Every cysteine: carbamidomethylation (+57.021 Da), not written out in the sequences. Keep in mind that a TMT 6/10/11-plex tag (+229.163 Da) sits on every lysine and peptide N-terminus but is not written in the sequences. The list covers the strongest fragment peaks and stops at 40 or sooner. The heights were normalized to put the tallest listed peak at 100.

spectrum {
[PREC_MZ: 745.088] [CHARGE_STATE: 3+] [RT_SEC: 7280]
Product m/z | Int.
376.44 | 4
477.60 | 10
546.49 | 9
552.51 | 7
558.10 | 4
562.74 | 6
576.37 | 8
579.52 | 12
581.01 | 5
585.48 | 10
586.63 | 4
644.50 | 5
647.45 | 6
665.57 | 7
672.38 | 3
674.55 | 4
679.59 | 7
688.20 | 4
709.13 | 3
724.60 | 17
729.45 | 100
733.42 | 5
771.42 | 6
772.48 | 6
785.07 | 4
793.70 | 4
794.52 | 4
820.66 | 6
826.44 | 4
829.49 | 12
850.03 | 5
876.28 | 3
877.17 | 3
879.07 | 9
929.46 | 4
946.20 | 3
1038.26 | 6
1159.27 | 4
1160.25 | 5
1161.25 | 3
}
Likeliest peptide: NRPEFLQGWQTAVTK
Probability correct: 99%
Modified residues: only the fixed ones
Theoretical neutral mass: 2232.2421 Da
Intensity explained: 23%
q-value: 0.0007
Protein: Sentrin-specific protease 5 (SENP5, Q96HI0)
Species: Homo sapiens
Order not shown by the fragments: N1-Q7, G8-W9, Q10-T11
Peak assignments: 376.44 is y(1) +K; 477.60 is y(2) +T; 576.37 is y(3) +V; 647.45 is y(4) +A; 558.10 is b(7)^2; 679.59 is b(9)^2 +GW; 829.49 is b(12)^2 +QTA; 879.07 is b(13)^2 +V; 929.46 is b(14)^2 +T; 579.52 is b(3)-18

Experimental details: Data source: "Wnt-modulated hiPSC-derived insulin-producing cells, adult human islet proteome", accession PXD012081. Taxon: Homo sapiens. Recorded for this sample: run type: fraction series; material: hiPSC-derived pancreatic endocrine cells and adult pancreatic islets (mixed in TMT pool); extract: basic pH reversed-phase peptide fraction. Enzyme: trypsin. These are CID spectra acquired on Orbitrap Fusion. Low-resolution MS/MS; allow 0.5 m/z on fragment masses.